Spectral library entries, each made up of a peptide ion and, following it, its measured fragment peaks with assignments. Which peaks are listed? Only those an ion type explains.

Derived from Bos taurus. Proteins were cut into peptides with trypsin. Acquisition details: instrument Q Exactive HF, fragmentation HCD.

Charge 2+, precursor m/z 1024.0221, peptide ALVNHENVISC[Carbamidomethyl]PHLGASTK
110.070;9 (imm. H),
185.128;13 (b2),
463.249;24 (y5),
507.302;11 (a5),
535.296;13 (b5),
576.332;18 (y6),
664.340;15 (b6),
778.384;13 (b7),
810.455;23 (y8),
812.406;100 (b15-H2O^2),
825.412;13 (y15^2),
877.445;17 (b8),
990.525;12 (b9),
1015.011;9 (precursor-H2O^2),
1015.505;41 (precursor-NH3^2),
1057.510;26 (y10),
1170.606;14 (y11),
1219.581;8 (b11-H2O),
1237.604;9 (b11),
1269.645;10 (y12),
1383.714;16 (y13),
1512.758;16 (y14)
ID confidence: 99%